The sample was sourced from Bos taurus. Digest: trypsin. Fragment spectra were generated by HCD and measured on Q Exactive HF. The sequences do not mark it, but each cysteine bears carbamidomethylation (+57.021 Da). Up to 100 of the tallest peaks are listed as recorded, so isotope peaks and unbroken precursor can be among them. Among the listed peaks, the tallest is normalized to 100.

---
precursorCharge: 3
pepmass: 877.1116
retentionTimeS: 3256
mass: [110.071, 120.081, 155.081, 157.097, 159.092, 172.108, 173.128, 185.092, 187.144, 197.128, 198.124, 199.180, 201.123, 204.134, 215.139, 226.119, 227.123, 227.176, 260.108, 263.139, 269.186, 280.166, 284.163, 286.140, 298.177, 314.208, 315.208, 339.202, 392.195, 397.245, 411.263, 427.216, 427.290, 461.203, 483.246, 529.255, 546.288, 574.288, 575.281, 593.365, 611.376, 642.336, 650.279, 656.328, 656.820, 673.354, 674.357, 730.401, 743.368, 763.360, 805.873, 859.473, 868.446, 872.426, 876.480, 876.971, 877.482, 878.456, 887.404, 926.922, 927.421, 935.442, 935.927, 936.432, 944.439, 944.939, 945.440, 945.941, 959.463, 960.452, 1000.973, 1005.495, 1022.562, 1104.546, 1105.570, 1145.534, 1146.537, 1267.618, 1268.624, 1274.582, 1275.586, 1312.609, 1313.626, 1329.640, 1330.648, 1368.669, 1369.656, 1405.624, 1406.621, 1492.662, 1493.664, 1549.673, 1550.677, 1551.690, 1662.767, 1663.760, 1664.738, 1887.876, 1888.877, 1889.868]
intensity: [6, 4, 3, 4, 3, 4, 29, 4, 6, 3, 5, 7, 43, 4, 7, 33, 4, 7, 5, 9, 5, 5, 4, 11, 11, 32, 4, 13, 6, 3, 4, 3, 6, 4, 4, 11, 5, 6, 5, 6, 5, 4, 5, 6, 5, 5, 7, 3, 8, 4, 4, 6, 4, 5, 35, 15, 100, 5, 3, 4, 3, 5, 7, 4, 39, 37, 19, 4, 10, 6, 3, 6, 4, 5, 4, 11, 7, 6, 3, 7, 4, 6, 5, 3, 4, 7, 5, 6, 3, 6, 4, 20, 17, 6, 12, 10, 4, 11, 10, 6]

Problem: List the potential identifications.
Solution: SLLLTTIPQIGSMEWSETLHNMK
Certainty: firm, 99%

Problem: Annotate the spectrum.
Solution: 110.071 is immonium H | 159.092 is immonium W | 173.128 is a2+ | 187.144 is LT-CO internal | 197.128 is LT-H2O internal | 198.124 is PQ-CO internal | 199.180 is LL-CO internal | 201.123 is b2+ | 215.139 is LT internal | 226.119 is PQ internal | 227.123 is PQ internal 13C | 227.176 is LL internal | 314.208 is b3+ | 315.208 is b3+ 13C | 339.202 is IPQ internal | 392.195 is y3+ | 427.290 is b4+ | 529.255 is y4+ | 611.376 is b6-H2O+ | 642.336 is y5+ | 872.426 is y7+ | 887.404 is y15-NH3++ | 935.442 is y16-H2O++ | 935.927 is y16-NH3++ | 936.432 is y16-NH3++ 13C | 944.439 is y16++ | 944.939 is y16++ 13C | 945.440 is y16++ 13C2 | 945.941 is y16++ 13C3 | 959.463 is y8+ | 1000.973 is y17++ | 1145.534 is y9+ | 1146.537 is y9+ 13C | 1274.582 is y10+ | 1275.586 is y10+ 13C | 1405.624 is y11+ | 1406.621 is y11+ 13C | 1492.662 is y12+ | 1493.664 is y12+ 13C | 1549.673 is y13+ | 1550.677 is y13+ 13C | 1551.690 is y13+ 13C2 | 1662.767 is y14+ | 1663.760 is y14+ 13C | 1887.876 is y16+ | 1888.877 is y16+ 13C | 1889.868 is y16+ 13C2

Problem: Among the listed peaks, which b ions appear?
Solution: b2, b3 and b4.

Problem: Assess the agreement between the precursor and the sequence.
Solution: Taking 877.1170 as the calculated m/z, the error equals -6.1 ppm.